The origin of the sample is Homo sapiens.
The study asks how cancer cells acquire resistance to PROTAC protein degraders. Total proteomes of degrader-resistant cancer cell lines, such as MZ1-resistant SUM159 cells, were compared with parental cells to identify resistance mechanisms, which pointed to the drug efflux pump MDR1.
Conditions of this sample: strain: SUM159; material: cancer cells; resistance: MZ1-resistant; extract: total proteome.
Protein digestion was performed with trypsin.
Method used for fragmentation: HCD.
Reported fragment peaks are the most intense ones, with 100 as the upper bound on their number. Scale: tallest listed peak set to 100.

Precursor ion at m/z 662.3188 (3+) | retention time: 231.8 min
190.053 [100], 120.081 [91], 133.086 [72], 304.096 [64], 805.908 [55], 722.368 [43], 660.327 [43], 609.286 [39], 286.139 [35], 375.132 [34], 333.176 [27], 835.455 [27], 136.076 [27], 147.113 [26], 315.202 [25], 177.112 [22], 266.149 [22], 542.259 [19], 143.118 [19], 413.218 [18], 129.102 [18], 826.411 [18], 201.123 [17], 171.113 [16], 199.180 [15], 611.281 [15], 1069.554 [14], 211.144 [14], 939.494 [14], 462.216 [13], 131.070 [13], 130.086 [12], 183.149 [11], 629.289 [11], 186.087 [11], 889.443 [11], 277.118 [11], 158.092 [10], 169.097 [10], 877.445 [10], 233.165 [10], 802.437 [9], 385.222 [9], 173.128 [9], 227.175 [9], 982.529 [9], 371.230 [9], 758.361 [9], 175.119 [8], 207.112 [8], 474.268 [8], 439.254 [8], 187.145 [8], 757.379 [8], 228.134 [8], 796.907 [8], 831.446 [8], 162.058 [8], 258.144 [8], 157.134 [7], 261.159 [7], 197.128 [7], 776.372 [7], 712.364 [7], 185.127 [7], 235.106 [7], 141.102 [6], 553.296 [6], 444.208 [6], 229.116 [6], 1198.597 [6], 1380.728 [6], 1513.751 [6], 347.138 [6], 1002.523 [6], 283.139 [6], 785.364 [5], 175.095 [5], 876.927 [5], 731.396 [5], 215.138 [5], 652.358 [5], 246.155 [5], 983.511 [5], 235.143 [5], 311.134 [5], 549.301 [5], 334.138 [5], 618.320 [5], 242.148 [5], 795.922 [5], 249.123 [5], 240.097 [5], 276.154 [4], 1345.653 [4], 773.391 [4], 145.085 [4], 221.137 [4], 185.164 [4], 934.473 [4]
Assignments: 147.113: y1 | 276.154: y2 | 333.176: y3 | 462.216: y4 | 609.286: y5 | 722.368: y6 | 835.455: y7 | 982.529: y8 | 1069.554: y9 | 1198.597: y10 | 1345.653: y11 | 1513.751: y13 | 757.379: y13++ | 805.908: y14++ | 190.053: b1 | 304.096: b2 | 375.132: b3 | 129.102: y1-H2O | 130.086: y1-NH3 | 258.144: y2-H2O | 444.208: y4-H2O | 796.907: y14-H2O++ | 889.443: y16-H2O++ | 240.097: b2-CH4SO | 311.134: b3-CH4SO | 162.058: a1 | 347.138: a3 | 141.102: internal-AP-CO | 158.092: internal-NA-CO | 169.097: internal-AP | 186.087: internal-NA | 199.180: internal-LL-CO | 207.112: internal-SF-CO | 227.175: internal-LL | 233.165: internal-FL-CO | 235.106: internal-SF | 249.123: internal-FE-CO | 261.159: internal-FL | 266.149: internal-APP | 277.118: internal-FE | 283.139: internal-NAP | 334.138: internal-FEG | 413.218: internal-PPAF | 542.259: internal-PPAFE | 629.289: internal-PPAFES | 120.081: imm. F
Best hit: (ac)-M(ox)NAPPAFESFLLFEGEK
Estimated probability: 99%
Mods: acetylation on the N-terminus and oxidation on M1
Calculated monoisotopic mass: 1983.9288 Da
Precursor error: +2.9 ppm
Share of listed intensity explained: 58%
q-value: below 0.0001
Precursor neutral mass: 1983.935 Da
Stretches of unproven order: P5-A6